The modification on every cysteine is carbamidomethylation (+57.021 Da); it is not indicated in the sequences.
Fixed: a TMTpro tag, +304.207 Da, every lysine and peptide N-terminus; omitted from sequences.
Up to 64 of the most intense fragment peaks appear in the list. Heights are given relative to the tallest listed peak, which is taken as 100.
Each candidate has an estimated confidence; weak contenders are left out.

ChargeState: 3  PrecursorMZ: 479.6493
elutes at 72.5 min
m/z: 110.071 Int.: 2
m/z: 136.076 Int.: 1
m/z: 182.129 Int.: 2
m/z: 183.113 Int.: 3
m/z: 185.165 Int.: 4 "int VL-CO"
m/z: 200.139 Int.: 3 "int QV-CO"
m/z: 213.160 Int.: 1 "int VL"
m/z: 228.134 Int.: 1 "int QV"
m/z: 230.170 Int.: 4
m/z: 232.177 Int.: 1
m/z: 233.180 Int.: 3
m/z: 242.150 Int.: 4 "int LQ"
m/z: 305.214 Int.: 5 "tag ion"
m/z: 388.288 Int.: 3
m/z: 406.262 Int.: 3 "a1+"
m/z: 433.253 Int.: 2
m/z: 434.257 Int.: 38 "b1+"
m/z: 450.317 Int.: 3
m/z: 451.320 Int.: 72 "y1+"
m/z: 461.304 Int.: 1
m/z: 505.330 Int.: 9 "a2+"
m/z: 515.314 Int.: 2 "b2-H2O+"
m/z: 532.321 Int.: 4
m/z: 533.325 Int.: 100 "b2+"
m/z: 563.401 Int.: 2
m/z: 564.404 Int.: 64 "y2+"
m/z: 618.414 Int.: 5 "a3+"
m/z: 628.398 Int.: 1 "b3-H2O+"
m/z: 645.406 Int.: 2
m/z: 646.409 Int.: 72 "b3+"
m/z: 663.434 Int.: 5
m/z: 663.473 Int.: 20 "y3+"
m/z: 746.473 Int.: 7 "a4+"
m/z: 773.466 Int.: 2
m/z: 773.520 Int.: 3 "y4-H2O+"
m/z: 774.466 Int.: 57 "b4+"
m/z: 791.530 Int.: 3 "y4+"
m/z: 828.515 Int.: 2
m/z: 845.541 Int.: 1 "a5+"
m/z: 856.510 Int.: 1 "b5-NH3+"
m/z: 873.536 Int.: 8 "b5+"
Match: EVLQVLK [very strong]
Matched intensity: 92%
Backbone bonds with an ion: 6 of 6
From protein: m-AAA protease-interacting protein 1, mitochondrial (Maip1, Q6AY04)
Organism: Rattus norvegicus
Neutral mass: 1435.926 Da
Residues whose order the peaks leave open: none

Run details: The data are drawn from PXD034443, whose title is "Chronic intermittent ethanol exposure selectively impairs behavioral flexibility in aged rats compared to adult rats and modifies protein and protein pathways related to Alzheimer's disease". The sample comes from Rattus norvegicus. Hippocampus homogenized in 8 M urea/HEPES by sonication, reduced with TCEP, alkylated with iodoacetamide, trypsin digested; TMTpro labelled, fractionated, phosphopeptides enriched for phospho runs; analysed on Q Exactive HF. Recorded for this sample: material: hippocampus; time: aged (70 weeks old at start); tmt mix: ethanol gavage and water gavage rats; fraction: 11. The protein sample was treated with trypsin for digestion. The instrument was Q Exactive HF.